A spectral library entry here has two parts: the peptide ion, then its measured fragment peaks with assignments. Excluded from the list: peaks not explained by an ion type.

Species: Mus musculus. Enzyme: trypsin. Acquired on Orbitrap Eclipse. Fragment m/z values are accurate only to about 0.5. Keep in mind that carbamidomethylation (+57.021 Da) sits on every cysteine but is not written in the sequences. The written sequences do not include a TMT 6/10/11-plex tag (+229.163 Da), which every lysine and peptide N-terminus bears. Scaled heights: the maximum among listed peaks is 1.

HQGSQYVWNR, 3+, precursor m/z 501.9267
238.19, 0.06 "y(3)++"
248.29, 0.49 "b(2)++"
272.16, 0.22 "y(2)-NH3+"
276.75, 0.47 "b(3)++"
289.11, 0.22 "y(2)+"
320.07, 0.38 "b(4)++"
339.24, 0.23 "a(1)+"
367.29, 1.00 "b(1)+"
375.43, 0.37 "b(5)-H2O++"
384.37, 0.32 "b(5)++"
458.22, 0.19 "y(3)-NH3+"
475.23, 0.85 "y(3)+"
476.32, 0.18 "y(3)+ 13C"
495.38, 0.22 "b(2)+"
496.57, 0.05 "b(2)+ 13C"
552.35, 0.20 "b(3)+"
553.37, 0.04 "b(3)+ 13C"
557.29, 0.06 "y(4)-NH3+"
560.39, 0.04 "y(9)-H2O++"
574.34, 0.70 "y(4)+"
575.50, 0.15 "y(4)+ 13C"
621.35, 0.23 "b(4)-H2O+"
622.47, 0.06 "b(4)-H2O+ 13C"
639.43, 0.27 "b(4)+"
640.55, 0.05 "b(4)+ 13C"
656.37, 0.06 "b(9)-H2O++"
720.33, 0.03 "y(5)-NH3+"
737.41, 0.70 "y(5)+"
738.40, 0.17 "y(5)+ 13C"
749.42, 0.05 "b(5)-H2O+"
767.46, 0.25 "b(5)+"
768.52, 0.05 "b(5)+ 13C"
848.39, 0.23 "y(6)-NH3+"
849.46, 0.10 "y(6)-NH3+ 13C"
865.44, 0.15 "y(6)+"
866.41, 0.06 "y(6)+ 13C"
930.48, 0.06 "b(6)+"
952.48, 0.08 "y(7)+"
953.43, 0.04 "y(7)+ 13C"
992.49, 0.04 "y(8)-NH3+"
1009.50, 0.08 "y(8)+"
1010.48, 0.03 "y(8)+ 13C"
Certainty: very strong, 99%

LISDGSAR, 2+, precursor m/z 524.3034
229.25, 0.15 "y(2)-NH3+"
246.14, 0.05 "y(2)+"
315.27, 0.19 "a(1)+ or y(3)-H2O+"
343.31, 0.30 "b(1)+"
372.27, 0.04 "y(4)-H2O+"
390.27, 1.00 "y(4)+"
391.27, 0.03 "y(4)+ 13C"
428.39, 0.05 "a(2)+"
456.41, 0.20 "b(2)+"
505.29, 0.04 "y(5)+"
543.43, 0.08 "b(3)+"
575.27, 0.04 "y(6)-NH3+"
592.31, 0.14 "y(6)+"
640.45, 0.03 "b(4)-H2O+"
658.49, 0.59 "b(4)+"
705.44, 0.29 "y(7)+"
715.46, 0.17 "b(5)+"
716.53, 0.01 "b(5)+ 13C"
774.48, 0.11 "a(6)+"
784.47, 0.13 "b(6)-H2O+"
802.40, 0.22 "b(6)+"
873.62, 0.15 "b(7)+"
Certainty: very strong, 99%

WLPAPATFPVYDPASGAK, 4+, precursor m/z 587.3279
376.28, 0.60 "y(1)+"
416.30, 0.21 "b(1)+"
447.29, 0.21 "y(2)+"
504.34, 0.33 "y(3)+"
529.36, 0.72 "b(2)+"
530.45, 0.27 "b(2)+ 13C"
569.26, 0.19 "y(9)++"
591.35, 0.59 "y(4)+"
592.31, 0.15 "y(4)+ 13C"
605.79, 0.11 "b(9)++"
617.72, 0.11 "y(10)++"
662.38, 0.20 "y(5)+"
697.43, 1.00 "b(4)+"
698.39, 0.32 "b(4)+ 13C"
759.43, 0.29 "y(6)+"
760.42, 0.14 "y(6)+ 13C"
865.60, 0.07 "b(6)+"
874.59, 0.07 "y(7)+"
948.60, 0.23 "b(7)-H2O+"
949.71, 0.13 "b(7)-H2O+ 13C"
966.54, 0.07 "b(7)+"
1037.52, 0.08 "y(8)+"
1113.63, 0.10 "b(8)+"
Certainty: very strong, 99%

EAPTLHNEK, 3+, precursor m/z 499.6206
314.61, 0.02 "b(4)++"
331.24, 0.06 "a(1)+"
359.20, 0.19 "b(1)+"
376.24, 0.32 "y(1)+"
377.18, 0.05 "y(1)+ 13C"
378.79, 0.44 "y(4)++"
430.28, 0.53 "b(2)+"
431.21, 0.09 "b(2)+ 13C"
435.41, 0.04 "y(5)++"
439.84, 0.11 "b(6)++"
497.10, 0.11 "b(7)++"
505.46, 0.45 "y(2)+"
527.32, 0.06 "b(3)+"
534.45, 0.09 "y(7)++"
602.34, 0.15 "y(3)-NH3+"
610.32, 0.18 "b(4)-H2O+"
619.39, 1.00 "y(3)+"
620.53, 0.22 "y(3)+ 13C"
628.36, 0.75 "b(4)+"
629.41, 0.16 "b(4)+ 13C"
739.39, 0.05 "y(4)-NH3+"
741.47, 0.74 "b(5)+"
742.53, 0.17 "b(5)+ 13C"
756.36, 0.23 "y(4)+"
757.36, 0.05 "y(4)+ 13C"
869.62, 0.03 "y(5)+"
878.55, 0.02 "b(6)+"
970.55, 0.02 "y(6)+"
Certainty: very strong, 99%